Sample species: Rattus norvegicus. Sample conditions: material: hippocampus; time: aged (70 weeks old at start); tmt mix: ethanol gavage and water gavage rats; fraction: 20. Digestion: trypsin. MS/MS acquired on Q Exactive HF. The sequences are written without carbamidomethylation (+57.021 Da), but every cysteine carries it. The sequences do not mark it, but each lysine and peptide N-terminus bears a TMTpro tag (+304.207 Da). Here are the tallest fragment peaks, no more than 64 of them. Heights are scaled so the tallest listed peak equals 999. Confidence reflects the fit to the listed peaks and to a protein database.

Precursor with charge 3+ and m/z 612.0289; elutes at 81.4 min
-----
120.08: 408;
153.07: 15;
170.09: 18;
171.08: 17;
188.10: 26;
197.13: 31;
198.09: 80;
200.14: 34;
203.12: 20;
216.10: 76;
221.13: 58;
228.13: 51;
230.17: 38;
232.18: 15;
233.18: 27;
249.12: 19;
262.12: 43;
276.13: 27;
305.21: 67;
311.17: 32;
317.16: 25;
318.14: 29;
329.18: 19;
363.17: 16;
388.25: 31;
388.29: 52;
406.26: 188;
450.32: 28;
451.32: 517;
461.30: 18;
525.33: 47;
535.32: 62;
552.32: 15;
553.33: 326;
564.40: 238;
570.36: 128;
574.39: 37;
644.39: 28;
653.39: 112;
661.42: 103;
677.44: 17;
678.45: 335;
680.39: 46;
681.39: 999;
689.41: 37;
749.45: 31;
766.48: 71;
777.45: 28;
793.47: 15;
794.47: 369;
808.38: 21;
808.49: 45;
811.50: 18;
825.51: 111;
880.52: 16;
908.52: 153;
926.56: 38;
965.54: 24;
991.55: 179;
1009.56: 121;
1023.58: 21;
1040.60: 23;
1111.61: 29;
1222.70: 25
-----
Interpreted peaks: 451.32 -> y1 +K | 564.40 -> y2 +L | 678.45 -> y3 +N | 825.51 -> y4 +F | 926.56 -> y5 +T | 1040.60 -> y6 +N | 406.26 -> b1 +T | 553.33 -> b2 +F | 681.39 -> b3 +Q | 794.47 -> b4 +I | 908.52 -> b5 +N | 1009.56 -> b6 +T | 661.42 -> y3-NH3 | 808.49 -> y4-NH3 | 1023.58 -> y6-NH3 | 535.32 -> b2-H2O | 777.45 -> b4-NH3 | 991.55 -> b6-H2O | 525.33 -> a2 | 653.39 -> a3 | 766.48 -> a4 | 880.52 -> a5 | 188.10 -> internal NT-CO | 198.09 -> internal NT-H2O | 200.14 -> internal IN-CO | 216.10 -> internal NT | 221.13 -> internal TF-CO | 228.13 -> internal IN | 249.12 -> internal TF | 262.12 -> internal FN | 276.13 -> internal FQ | 311.17 -> internal INT-H2O | 329.18 -> internal INT | 363.17 -> internal NTF | 120.08 -> Imm-F | 305.21 -> cleaved tag
First choice: TFQINTFNLK (secure)
Formula: C73[13C]14H138N16[15N]4O22
Theoretical neutral mass: 1833.0646 Da
Precursor mass error: +0.2 ppm
Share of listed intensity explained: 86%
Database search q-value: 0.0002
From protein: Lysosome-associated membrane glycoprotein 2 (Lamp2, P17046)
Taxon: Rattus norvegicus